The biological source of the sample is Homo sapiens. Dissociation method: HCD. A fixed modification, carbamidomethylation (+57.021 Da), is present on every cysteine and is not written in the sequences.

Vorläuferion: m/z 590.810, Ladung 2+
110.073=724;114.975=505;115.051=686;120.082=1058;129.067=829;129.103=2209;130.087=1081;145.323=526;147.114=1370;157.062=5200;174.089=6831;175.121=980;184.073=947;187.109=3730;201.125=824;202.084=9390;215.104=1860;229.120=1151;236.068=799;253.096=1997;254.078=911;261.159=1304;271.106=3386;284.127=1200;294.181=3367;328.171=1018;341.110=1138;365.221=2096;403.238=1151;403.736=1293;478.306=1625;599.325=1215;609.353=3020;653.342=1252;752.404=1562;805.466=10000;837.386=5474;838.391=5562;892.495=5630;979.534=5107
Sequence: NSSSPVMLAFK, 99%
Modified residues: none
Calculated mass: 1179.5958 Da
Matched intensity: 59%
Source protein: Translin-associated protein X (TSNAX, Q99598)
Residues: 30-40
Measured neutral mass: 1179.605 Da
Annotation:
110.073=724 "unassigned";114.975=505 "unassigned";115.051=686 "unassigned";120.082=1058 "immonium F";129.067=829 "unassigned";129.103=2209 "y1-H2O+";130.087=1081 "y1-NH3+";145.323=526 "unassigned";147.114=1370 "y1+";157.062=5200 "unassigned";174.089=6831 "a2+";175.121=980 "unassigned";184.073=947 "b2-H2O+";187.109=3730 "unassigned";201.125=824 "unassigned";202.084=9390 "b2+";215.104=1860 "unassigned";229.120=1151 "unassigned";236.068=799 "unassigned";253.096=1997 "unassigned";254.078=911 "unassigned";261.159=1304 "unassigned";271.106=3386 "b3-H2O+";284.127=1200 "unassigned";294.181=3367 "y2+";328.171=1018 "int(PVM)";341.110=1138 "unassigned";365.221=2096 "y3+";403.238=1151 "y7++";403.736=1293 "unassigned";478.306=1625 "y4+";599.325=1215 "unassigned";609.353=3020 "y5+";653.342=1252 "unassigned";752.404=1562 "unassigned";805.466=10000 "y7+";837.386=5474 "unassigned";838.391=5562 "unassigned";892.495=5630 "y8+";979.534=5107 "y9+"